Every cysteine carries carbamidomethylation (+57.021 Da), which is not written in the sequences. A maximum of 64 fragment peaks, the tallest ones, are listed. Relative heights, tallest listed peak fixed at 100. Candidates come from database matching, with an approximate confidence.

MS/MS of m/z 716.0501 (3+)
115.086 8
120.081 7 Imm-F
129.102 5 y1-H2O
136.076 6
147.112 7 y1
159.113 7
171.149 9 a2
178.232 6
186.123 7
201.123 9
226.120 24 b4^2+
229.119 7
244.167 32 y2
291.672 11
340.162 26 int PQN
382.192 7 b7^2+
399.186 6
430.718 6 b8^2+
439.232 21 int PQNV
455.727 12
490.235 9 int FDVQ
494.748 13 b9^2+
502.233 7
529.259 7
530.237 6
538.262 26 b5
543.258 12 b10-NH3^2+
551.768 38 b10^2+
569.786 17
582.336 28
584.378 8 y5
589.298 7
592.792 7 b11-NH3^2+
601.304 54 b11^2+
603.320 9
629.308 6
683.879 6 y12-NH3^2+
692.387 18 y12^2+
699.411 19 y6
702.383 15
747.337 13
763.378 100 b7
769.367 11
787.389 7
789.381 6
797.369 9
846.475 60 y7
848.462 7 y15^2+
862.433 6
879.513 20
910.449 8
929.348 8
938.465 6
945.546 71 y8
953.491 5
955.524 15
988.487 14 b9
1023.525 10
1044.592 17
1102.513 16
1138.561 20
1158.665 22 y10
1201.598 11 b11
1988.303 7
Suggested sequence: VVN[Deamidated]HSPQPQNVVFDVQIPK
Chance of being right: 90%
Calculated mass: 2145.1219 Da; Share of listed intensity explained: 64%; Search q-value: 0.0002

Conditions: Proteins were subjected to digestion with trypsin. Spectra were acquired by HCD fragmentation; the instrument was Orbitrap Fusion Lumos.